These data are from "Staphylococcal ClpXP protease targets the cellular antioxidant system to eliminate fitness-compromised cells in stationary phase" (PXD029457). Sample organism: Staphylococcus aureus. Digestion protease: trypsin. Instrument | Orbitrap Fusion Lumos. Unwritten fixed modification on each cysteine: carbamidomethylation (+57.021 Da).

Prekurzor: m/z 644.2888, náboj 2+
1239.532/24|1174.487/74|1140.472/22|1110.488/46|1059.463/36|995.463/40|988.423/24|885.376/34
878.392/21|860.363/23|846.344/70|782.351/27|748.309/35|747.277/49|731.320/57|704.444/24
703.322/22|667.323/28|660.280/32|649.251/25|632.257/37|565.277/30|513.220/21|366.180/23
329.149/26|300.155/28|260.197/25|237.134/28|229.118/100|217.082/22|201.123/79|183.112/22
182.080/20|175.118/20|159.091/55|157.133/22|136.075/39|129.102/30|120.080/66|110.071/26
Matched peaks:
182.080	y1
329.149	y2
565.277	y4
988.423	y7
1059.463	y8
1174.487	y9
229.118	b2
300.155	b3
860.363	b7
995.463	y8-CH4SO
1110.488	y9-CH4SO
201.123	a2
366.180	internal EHV
110.071	immonium H
120.080	immonium F
136.075	immonium Y
Match: IDAFM[Oxidation]EHVFY, 0.99
Modifications: oxidation on M5; Elemental formula: C61H82N12O17S; Calculated mass: 1286.5642 Da; Mass error: -0.9 ppm; Bonds covered: 7 of 9; Observed mass: 1286.563 Da; Specificity: one end was not made by the enzyme; Order taken from the database: F4-E6